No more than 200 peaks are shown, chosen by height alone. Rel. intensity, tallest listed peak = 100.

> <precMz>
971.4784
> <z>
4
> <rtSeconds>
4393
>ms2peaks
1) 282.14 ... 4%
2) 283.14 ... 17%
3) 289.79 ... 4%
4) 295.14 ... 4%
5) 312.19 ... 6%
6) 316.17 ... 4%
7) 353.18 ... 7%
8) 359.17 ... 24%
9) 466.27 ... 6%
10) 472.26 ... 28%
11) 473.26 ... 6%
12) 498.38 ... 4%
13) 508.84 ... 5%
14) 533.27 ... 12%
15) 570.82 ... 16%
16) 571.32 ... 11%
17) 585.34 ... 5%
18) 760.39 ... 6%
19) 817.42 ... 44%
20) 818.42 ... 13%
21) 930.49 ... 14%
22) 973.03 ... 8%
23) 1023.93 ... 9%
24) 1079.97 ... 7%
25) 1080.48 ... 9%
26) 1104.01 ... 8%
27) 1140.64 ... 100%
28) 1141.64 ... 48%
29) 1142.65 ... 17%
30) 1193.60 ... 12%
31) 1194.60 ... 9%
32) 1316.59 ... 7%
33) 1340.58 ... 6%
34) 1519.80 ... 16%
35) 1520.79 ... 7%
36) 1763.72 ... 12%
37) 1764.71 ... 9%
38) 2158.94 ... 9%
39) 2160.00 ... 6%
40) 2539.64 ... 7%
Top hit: YFNPC(+57.02)GAHPTGIM(+15.99)GEDPQGIPFNLLPLLGQVATGER
ID confidence: 0.60
Neutral mass: 3881.884 Da
Fragment annotation:
533.27: y5
760.39: y7
817.42: y8
930.49: y9
1140.64: y11
570.82: y11++
1763.72: b16
2158.94: b20
1079.97: b20++
283.14: a2
359.17: FNP internal
472.26: IPFN internal
585.34: PFNLL internal
473.26: IPFN internal 13C
571.32: y11++ 13C
1080.48: b20++ 13C
1141.64: y11 13C
1142.65: y11 13C2
1764.71: b16 13C

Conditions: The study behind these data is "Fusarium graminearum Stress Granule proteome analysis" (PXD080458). The sample derives from Fusarium graminearum. The sample: extract: stress granule-enriched fraction. enzyme=trypsin. Instrument: Q Exactive.